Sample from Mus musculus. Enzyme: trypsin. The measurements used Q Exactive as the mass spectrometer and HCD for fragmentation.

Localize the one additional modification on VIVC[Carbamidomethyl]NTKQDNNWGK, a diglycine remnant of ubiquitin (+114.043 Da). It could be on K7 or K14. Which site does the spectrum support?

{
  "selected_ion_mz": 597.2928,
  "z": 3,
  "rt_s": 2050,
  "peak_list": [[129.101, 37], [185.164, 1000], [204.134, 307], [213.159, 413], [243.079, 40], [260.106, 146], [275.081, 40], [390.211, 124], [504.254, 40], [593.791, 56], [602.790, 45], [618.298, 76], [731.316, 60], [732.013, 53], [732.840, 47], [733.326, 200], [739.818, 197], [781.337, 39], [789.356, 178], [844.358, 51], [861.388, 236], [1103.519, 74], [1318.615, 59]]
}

Assigned site K7: VIVC[Carbamidomethyl]NTK[GG]QDNNWGK. Fits K7, not K14: y2 at 204.134, y6 at 733.326 and y7 at 861.388.

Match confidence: confident, 99%
Assignments:
| m/z | ion |
|---|---|
| 129.10 | y1-H2O |
| 185.16 | a2 |
| 204.13 | y2 |
| 213.16 | b2 |
| 260.11 | int. VC[Carbamidomethyl] |
| 275.08 | int. C[Carbamidomethyl]N |
| 390.21 | y3 |
| 504.25 | y4 |
| 593.79 | y9-H2O^2+ |
| 602.79 | y9^2+ |
| 618.30 | y5 |
| 731.32 | y11-NH3^2+ |
| 733.33 | y6 |
| 739.82 | y11^2+ |
| 789.36 | y12^2+ |
| 844.36 | y7-NH3 |
| 861.39 | y7 |
| 1103.52 | y8 |
| 1318.62 | y10 |